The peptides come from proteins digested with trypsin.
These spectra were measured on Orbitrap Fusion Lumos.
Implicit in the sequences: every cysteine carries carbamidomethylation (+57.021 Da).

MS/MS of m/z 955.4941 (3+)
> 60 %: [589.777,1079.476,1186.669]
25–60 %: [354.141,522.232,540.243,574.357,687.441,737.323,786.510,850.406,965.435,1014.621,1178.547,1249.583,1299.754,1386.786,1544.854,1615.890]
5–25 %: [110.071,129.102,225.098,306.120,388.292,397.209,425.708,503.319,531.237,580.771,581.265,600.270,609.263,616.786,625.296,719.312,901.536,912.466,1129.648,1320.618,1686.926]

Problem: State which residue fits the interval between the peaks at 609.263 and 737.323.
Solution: Observed difference: 128.060. Matching residue: glutamine (Q). Residue mass: 128.059.

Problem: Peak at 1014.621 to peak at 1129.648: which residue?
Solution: Here the gap is 115.027, a match for aspartate (D) with its residue mass of 115.027.

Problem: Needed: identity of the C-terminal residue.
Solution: K, lysine.

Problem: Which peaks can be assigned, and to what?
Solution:
- 388.292: y3 +LKK
- 503.319: y4 +D
- 574.357: y5 +A
- 687.441: y6 +L
- 786.510: y7 +V
- 901.536: y8 +D
- 1014.621: y9 +L
- 1129.648: y10 +D
- 1186.669: y11 +G
- 1299.754: y12 +L
- 1386.786: y13 +S
- 1544.854: y15 +GT
- 1615.890: y16 +A
- 1686.926: y17 +A
- 225.098: b2 +HS
- 354.141: b3 +E
- 522.232: b5 +PA
- 609.263: b6 +S
- 737.323: b7 +Q
- 850.406: b8 +I
- 425.708: b8²⁺
- 965.435: b9 +N[Deamidated]
- 1079.476: b10 +N
- 540.243: b10²⁺
- 1178.547: b11 +V
- 589.777: b11²⁺
- 1249.583: b12 +A
- 625.296: b12²⁺
- 1320.618: b13 +A
- 129.102: y1-H2O
- 719.312: b7-H2O
- 531.237: b10-H2O²⁺
- 580.771: b11-H2O²⁺
- 581.265: b11-NH3²⁺
- 616.786: b12-NH3²⁺
- 110.071: imm H

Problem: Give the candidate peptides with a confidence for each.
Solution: HSEPASQIN[Deamidated]NVAAGTSLGDLDVLADLKK (95%)

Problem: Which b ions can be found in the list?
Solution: b2, b3, b5, b6, b7, b8, b9, b10, b11, b12 and b13.

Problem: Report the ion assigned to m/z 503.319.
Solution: m/z 503.319 is identified as y4, representing the last 4 residues (DLKK), charge 1+.